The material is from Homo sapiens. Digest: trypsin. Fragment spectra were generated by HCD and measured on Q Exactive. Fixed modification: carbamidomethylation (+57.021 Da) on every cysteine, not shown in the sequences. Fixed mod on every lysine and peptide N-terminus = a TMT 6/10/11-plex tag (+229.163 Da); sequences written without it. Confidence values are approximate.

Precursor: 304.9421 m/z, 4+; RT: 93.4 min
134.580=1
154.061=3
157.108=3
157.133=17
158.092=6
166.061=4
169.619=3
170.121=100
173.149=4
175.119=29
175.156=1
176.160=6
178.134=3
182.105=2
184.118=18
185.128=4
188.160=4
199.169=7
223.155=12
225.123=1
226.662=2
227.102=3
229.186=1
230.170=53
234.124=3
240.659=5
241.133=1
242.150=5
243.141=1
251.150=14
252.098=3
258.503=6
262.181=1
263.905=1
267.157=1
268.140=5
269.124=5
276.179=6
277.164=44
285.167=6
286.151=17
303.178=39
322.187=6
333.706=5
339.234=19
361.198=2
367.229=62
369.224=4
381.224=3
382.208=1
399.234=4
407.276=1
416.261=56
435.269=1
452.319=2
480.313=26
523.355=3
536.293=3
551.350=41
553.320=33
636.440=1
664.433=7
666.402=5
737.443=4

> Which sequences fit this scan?
HLAIHLQR
Confidence: 99%
Lower-ranked matches: nothing close

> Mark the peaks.
367.229,b(1)
416.261,y(3)
230.170,whole tag
277.164,y(4)^2
551.350,b(3)
303.178,y(2)
553.320,y(4)
175.119,y(1)
480.313,b(2)
339.234,a(1)
184.118,b(1)^2
286.151,y(2)-NH3
157.133,internal LA-CO
251.150,internal IH
223.155,internal IH-CO
664.433,b(4)
322.187,internal AIH
158.092,y(1)-NH3
276.179,b(3)^2
285.167,y(2)-H2O
333.706,y(5)^2
240.659,b(2)^2
242.150,internal LQ
666.402,y(5)
399.234,y(3)-NH3
737.443,y(6)
185.128,internal LA
369.224,y(6)^2
536.293,y(4)-NH3
157.108,y(1)-H2O
523.355,a(3)
452.319,a(2)
636.440,a(4)
435.269,internal LAIH